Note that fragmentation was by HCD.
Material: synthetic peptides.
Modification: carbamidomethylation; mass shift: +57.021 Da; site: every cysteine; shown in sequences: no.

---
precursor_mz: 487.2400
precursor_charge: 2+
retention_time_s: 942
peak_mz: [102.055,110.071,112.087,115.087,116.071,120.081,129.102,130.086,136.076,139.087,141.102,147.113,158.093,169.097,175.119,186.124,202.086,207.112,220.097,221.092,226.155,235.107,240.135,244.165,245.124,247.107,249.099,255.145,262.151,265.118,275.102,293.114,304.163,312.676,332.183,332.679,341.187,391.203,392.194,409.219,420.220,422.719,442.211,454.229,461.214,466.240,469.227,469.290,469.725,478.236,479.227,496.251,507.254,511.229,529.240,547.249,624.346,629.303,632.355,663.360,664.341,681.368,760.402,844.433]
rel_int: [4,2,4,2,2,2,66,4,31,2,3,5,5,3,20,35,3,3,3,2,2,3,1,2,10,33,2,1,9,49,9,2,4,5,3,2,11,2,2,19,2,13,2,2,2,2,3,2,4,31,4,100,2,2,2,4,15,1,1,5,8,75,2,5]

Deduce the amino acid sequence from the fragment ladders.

The precursor has m/z 487.2400 and charge 2+, which gives a neutral mass of 972.465 Da.

y series from the C-terminal end, starting value H2O + H+ (19.018):
y1 175.119: +156.101 = R
y2 262.151: +87.032 = S
y3 409.219: +147.068 = F
y4 496.251: +87.032 = S
y5 624.346: +128.095 = K
y6 681.368: +57.022 = G
y7 844.433: +163.065 = Y
End of the y ladder to MH+: 129.04 = E

matched_peptide = EYGKSFSR; calculated_mass = 972.466 Da.

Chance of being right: 99%
Fragment annotation: 102.055 -> a1, 112.087 -> immonium R-NH3, 120.081 -> immonium F, 136.076 -> immonium Y, 158.093 -> y1-NH3, 175.119 -> y1, 186.124 -> internal GK, 207.112 -> internal SF-CO, 221.092 -> internal YG, 235.107 -> internal SF, 245.124 -> y2-NH3, 262.151 -> y2, 265.118 -> a2, 275.102 -> b2-H2O, 293.114 -> b2, 304.163 -> y5-NH3^2, 312.676 -> y5^2, 332.183 -> y6-H2O^2, 341.187 -> y6^2, 392.194 -> y3-NH3, 409.219 -> y3, 422.719 -> y7^2, 479.227 -> y4-NH3, 496.251 -> y4, 547.249 -> b5-H2O, 624.346 -> y5, 663.360 -> y6-H2O, 664.341 -> y6-NH3, 681.368 -> y6, 844.433 -> y7